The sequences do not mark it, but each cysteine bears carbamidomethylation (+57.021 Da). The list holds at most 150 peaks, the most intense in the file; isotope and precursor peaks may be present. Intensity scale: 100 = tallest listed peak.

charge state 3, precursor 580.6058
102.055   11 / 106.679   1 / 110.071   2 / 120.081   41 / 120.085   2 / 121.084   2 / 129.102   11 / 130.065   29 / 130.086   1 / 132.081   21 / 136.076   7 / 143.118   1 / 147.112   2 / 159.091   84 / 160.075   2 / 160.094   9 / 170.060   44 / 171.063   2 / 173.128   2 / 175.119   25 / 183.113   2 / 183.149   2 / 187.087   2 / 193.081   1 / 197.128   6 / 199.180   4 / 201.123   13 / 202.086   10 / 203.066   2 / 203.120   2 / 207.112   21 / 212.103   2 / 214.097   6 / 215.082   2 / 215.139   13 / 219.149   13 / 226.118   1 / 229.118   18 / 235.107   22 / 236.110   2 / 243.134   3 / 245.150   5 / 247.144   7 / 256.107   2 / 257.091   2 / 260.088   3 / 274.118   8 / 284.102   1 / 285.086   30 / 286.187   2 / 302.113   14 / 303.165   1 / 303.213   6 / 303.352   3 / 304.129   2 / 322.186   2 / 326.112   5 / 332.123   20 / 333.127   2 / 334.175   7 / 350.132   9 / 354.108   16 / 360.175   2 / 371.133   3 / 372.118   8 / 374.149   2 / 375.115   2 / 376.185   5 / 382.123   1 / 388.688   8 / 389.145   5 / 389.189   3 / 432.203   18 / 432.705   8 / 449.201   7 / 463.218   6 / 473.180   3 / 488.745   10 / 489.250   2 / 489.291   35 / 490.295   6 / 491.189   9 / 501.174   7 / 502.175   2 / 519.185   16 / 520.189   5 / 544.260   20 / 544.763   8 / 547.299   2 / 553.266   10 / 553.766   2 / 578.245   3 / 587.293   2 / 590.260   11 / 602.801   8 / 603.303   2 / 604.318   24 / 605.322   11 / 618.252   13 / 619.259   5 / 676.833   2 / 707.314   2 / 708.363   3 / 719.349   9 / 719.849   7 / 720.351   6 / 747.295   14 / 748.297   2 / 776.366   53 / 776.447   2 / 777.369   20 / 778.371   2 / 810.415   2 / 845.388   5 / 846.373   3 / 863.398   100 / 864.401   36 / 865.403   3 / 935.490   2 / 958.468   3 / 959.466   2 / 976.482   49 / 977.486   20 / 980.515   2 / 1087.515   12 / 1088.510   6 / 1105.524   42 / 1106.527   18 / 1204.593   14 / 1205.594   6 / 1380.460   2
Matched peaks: y7+ 863.398, imm. W 159.091, y6+ 776.366, y8+ 976.482, y9+ 1105.524, imm. F 120.081, y7+ 13C 864.401, y3+ 489.291, y1+ 175.119, y4+ 604.318, internal-SF 235.107, internal-SF-CO 207.112, internal-DSF-H2O 332.123, y9-H2O++ 544.260, y6+ 13C 777.369, y8+ 13C 977.486, y7++ 432.203, y9+ 13C 1106.527, internal-VE 229.118, b2+ 302.113, y10+ 1204.593, internal-FV-CO 219.149, internal-EL-CO 215.139, internal-LS 201.123, y9-H2O+ 1087.515, imm. E 102.055, y4+ 13C 605.322, y9++ 553.266, y8++ 488.745, imm. W 13C 160.094, y5+ 719.349, internal-DSF 350.132, y10++ 602.801, y9-H2O++ 13C 544.763, y6++ 388.688, y7++ 13C 432.705, a2+ 274.118, internal-DSFV 449.201, internal-FV 247.144, internal-SFV 334.175, y2+ 303.213, y3+ 13C 490.295, y9-H2O+ 13C 1088.510, internal-SFVE 463.218, y5+ 13C 720.351, y10+ 13C 1205.594, internal-FVE 376.185, y7-H2O+ 845.388, y3++ 245.150, b3+ 389.145, b3-H2O+ 371.133, y7-NH3+ 846.373, y6++ 13C 389.189, internal-EL 243.134, y7+ 13C2 865.403, internal-SGD 260.088, y8-H2O+ 958.468, y8++ 13C 489.250, y5++ 360.175, internal-DSF-H2O 13C 333.127, imm. F 13C 121.084, internal-SF 13C 236.110, y8-H2O+ 13C 959.466, y9++ 13C 553.766, y10++ 13C 603.303, internal-SGDD 375.115, internal-LS-H2O 183.113, internal-LS-CO 173.128, internal-DS 203.066, y6+ 13C2 778.371, y4-NH3+ 587.293, y2-NH3+ 286.187, b2-H2O+ 284.102
Top candidate: WDSFVELSGDDWKR, firm, 99%
Calculated monoisotopic mass: 1738.7951 Da
Precursor mass error: +0.3 ppm
Neutral mass: 1738.796 Da
Order not fixed by the main ion series: W1-D2

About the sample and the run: Sample details: organism: microbial mat metagenome (Epsilon- and Gammaproteobacteria); material: filamentous microbial biofilm; setting: shallow-water marine gas vent, about 3 m depth; extract: total protein, Laemmli buffer and urea, in-gel trypsin digest; method: label-free nanoLC-MS/MS, C18, Q Exactive HF, data-dependent acquisition. Enzyme used for proteolysis: trypsin.